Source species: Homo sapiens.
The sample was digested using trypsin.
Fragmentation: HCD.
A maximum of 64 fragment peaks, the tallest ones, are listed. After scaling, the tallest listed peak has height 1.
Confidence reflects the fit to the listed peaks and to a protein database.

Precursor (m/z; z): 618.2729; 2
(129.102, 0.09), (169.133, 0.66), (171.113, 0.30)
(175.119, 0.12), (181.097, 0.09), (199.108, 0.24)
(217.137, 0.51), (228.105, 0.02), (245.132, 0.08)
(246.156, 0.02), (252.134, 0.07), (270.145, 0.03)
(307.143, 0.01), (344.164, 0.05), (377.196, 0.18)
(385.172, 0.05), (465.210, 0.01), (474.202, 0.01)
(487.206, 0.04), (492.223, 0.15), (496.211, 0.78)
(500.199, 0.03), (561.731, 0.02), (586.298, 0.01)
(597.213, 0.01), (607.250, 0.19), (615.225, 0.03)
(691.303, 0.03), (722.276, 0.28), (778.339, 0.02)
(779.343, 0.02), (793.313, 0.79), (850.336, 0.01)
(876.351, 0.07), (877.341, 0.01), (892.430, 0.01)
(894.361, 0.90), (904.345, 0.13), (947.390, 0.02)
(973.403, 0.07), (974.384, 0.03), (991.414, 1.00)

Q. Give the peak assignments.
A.
- y9, 991.414
- y8, 894.361
- y7, 793.313
- y9++, 496.211
- a2, 217.137
- int PT-CO, 171.113
- y6, 722.276
- int PT, 199.108
- y5, 607.250
- y3, 377.196
- y4, 492.223
- y1, 175.119
- int PT-H2O, 181.097
- b2, 245.132
- y9-H2O, 973.403
- y8-H2O, 876.351
- int PTA-H2O, 252.134
- int PTAD, 385.172
- y9-H2O++, 487.206
- int PTADD, 500.199
- int PTADDD, 615.225
- int PTA, 270.145
- y9-NH3, 974.384
- y2, 246.156
- y10++, 561.731
- y8-NH3, 877.341

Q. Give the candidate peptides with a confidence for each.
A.
1. LMPTADDDMAR (0.99)

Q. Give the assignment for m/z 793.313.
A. You are looking at y7 at m/z 793.313, which corresponds to the last 7 residues (ADDDMAR), charge 1+.

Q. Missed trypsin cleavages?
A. No site was missed.